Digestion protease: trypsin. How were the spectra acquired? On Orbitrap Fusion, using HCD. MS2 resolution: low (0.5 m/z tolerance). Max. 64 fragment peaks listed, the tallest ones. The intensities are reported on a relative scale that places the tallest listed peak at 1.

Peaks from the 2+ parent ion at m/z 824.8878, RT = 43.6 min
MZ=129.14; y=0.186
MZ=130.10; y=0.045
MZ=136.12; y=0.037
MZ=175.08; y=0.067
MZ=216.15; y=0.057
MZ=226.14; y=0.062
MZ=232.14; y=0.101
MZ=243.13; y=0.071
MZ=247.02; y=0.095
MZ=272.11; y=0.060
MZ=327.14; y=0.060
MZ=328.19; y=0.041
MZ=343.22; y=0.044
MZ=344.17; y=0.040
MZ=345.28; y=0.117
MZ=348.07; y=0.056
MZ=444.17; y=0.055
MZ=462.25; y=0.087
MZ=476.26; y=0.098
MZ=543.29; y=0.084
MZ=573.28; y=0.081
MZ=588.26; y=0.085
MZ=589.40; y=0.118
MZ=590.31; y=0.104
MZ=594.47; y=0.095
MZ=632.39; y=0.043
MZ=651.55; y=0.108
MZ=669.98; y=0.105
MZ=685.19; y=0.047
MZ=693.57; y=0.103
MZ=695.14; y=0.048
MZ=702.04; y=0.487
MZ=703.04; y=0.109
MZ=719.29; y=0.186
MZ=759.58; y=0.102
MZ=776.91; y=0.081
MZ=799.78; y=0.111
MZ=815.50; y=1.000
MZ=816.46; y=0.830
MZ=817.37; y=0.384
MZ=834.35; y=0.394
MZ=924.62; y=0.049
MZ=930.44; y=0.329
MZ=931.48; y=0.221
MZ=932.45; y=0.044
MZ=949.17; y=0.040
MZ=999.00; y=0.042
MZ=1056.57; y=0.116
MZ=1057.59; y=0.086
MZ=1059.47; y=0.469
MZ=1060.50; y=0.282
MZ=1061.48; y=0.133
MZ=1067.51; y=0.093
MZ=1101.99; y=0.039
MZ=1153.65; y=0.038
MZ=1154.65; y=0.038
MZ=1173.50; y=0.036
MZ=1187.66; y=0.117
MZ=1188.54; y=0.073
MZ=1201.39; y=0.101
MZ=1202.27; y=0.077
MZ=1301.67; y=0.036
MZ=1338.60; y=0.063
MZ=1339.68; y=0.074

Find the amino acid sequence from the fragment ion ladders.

Charge 2+ and m/z 824.8878 put the neutral mass of the precursor at 1647.761 Da.

y series, read from the C-terminus, beginning at water plus a proton (19.018):
y1 175.08: +156.06 = R
y2 232.14: +57.06 = G
y3 345.28: +113.14 = L/I
y4 476.26: +130.98 = M
y5 589.40: +113.14 = L/I
y7 815.50: +226.10 = a gap (could be E + P, or L/I + L/I, in either order)
y8 930.44: +114.94 = D
y9 1059.47: +129.03 = E
y10 1187.66: +128.19 = K/Q
y11 1301.67: +114.01 = N
Last y ion to MH+: 347.10 = a gap, left open

Take a proton (1.007) as the start and read the b series from the N-terminus:
b2 247.02: +246.01 = a gap (could be D + M, or F + V, or M(+15.99) + V, in either order)
b3 348.07: +101.05 = T
b4 462.25: +114.18 = N
b5 590.31: +128.06 = K/Q
b6 719.29: +128.98 = E
b7 834.35: +115.06 = D
b9 1060.50: +226.15 = a gap (could be E + P, or L/I + L/I, in either order)
b10 1173.50: +113.00 = L/I

Putting the steps together: {246.01}TN(K/Q)ED{226.15}LMLGR. This is not a full sequence. L is written for L/I.

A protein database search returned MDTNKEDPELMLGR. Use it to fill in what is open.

246.01: MD, 246.067 by calculation
226.15: PE, 226.095 by calculation
Whole peptide: calculated 1647.760 Da, measured 1647.761.

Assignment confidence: very strong
Identified fragments: 175.08 y1+, 232.14 y2+, 247.02 b2+, 345.28 y3+, 348.07 b3+, 444.17 b4-H2O+, 462.25 b4+, 476.26 y4+, 573.28 b5-NH3+, 589.40 y5+, 590.31 b5+, 594.47 y10++, 651.55 y11++, 702.04 y12++, 719.29 b6+, 759.58 y13++, 815.50 y7+, 834.35 b7+, 930.44 y8+, 1059.47 y9+, 1060.50 b9+, 1061.48 b9+ isotope, 1173.50 b10+, 1187.66 y10+, 1188.54 y10+ isotope, 1301.67 y11+